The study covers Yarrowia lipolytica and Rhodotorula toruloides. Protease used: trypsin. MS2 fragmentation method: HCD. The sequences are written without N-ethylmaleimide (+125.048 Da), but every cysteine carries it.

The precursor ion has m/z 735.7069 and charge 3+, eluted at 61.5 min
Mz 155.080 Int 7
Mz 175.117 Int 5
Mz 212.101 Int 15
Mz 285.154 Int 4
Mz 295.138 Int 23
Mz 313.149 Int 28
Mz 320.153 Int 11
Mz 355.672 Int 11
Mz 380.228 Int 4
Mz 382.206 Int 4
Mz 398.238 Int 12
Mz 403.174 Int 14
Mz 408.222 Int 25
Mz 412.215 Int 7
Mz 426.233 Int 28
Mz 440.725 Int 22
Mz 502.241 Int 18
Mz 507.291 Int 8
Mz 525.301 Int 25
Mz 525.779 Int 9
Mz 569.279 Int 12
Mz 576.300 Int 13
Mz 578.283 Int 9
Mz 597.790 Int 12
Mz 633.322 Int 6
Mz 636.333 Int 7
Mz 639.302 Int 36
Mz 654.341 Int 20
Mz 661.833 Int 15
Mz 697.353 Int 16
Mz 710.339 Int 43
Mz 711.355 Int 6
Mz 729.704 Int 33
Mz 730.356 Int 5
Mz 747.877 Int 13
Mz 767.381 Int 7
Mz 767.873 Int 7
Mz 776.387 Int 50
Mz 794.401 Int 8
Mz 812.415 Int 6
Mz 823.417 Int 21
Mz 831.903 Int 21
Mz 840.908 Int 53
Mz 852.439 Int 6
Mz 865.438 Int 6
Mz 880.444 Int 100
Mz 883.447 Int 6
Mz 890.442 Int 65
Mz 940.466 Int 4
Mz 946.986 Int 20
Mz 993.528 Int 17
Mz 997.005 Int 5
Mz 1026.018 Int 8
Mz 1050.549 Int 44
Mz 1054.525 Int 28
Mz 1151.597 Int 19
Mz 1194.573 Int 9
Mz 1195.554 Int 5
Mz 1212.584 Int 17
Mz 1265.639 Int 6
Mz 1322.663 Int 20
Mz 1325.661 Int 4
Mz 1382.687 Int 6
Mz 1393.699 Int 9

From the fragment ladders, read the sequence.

Neutral mass 2204.099 Da (precursor m/z 735.7069, 3+).

y series, C-terminal residue first, counted from water plus a proton (19.018):
y1 175.117: +156.099 = R
y2 403.174: +228.057 = C(+125.05)
y3 502.241: +99.067 = V
y4 639.302: +137.061 = H
y5 710.339: +71.037 = A
y6 823.417: +113.078 = L/I
y7 880.444: +57.027 = G
y8 993.528: +113.084 = L/I
y9 1050.549: +57.021 = G
y10 1151.597: +101.048 = T
y11 1265.639: +114.042 = N
y12 1322.663: +57.024 = G
y13 1393.699: +71.036 = A
Interval from the last y ion to the full peptide (MH+): 811.41 = a gap, left open

b ions, from the N-terminus, starting at a proton (1.007):
b2 155.080: +154.073 = a gap that could be G + P
b3 212.101: +57.021 = G
b4 313.149: +101.048 = T
b5 426.233: +113.084 = L/I
b6 525.301: +99.068 = V
b7 654.341: +129.040 = E
b9 812.415: +158.074 = a gap that could be A + S, or G + T
b10 883.447: +71.032 = A
b11 940.466: +57.019 = G
b12 1054.525: +114.059 = N
b14 1212.584: +158.059 = a gap that could be A + S, or G + T
b15 1325.661: +113.077 = L/I
b16 1382.687: +57.026 = G

That gives {154.073}GTLVE{158.074}AGNTGLGLAHVCR; these steps do not settle the rest. Leu and Ile weigh the same, so both are written L.

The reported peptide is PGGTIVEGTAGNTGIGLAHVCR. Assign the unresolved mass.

Gap 154.073 -> PG (154.074)
Gap 158.074 -> GT (158.069)
Peptide mass: 2204.101 Da (calculated).

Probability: 0.99
Peaks accounted for:
- y7, 880.44
- y17^2+, 890.44
- y16^2+, 840.91
- y15^2+, 776.39
- y9, 1050.55
- y5, 710.34
- y4, 639.30
- precursor-18^3+, 729.70
- b12, 1054.53
- b4, 313.15
- b5, 426.23
- b5-18, 408.22
- b6, 525.30
- b4-18, 295.14
- y7^2+, 440.73
- y6, 823.42
- y16-18^2+, 831.90
- b7, 654.34
- y18^2+, 946.99
- y12, 1322.66
- y10, 1151.60
- y3, 502.24
- y8, 993.53
- b14, 1212.58
- y13^2+, 697.35
- y12^2+, 661.83
- b3, 212.10
- y2, 403.17
- y14^2+, 747.88
- y10^2+, 576.30
- a5, 398.24
- y5^2+, 355.67
- y4^2+, 320.15
- y13, 1393.70
- y9^2+, 525.78
- b14-18, 1194.57
- b9-18, 794.40
- y20^2+, 1026.02
- b6-18, 507.29
- y15-18^2+, 767.38
- b7-18, 636.33
- b2, 155.08
- y15-17^2+, 767.87
- y6^2+, 412.22
- b9, 812.42
- b16, 1382.69
- y11, 1265.64
- b19^2+, 852.44
- b10-18, 865.44
- b10, 883.45
- y11^2+, 633.32
- y1, 175.12
- b14-17, 1195.55
- b15, 1325.66
- a4, 285.15
- b11, 940.47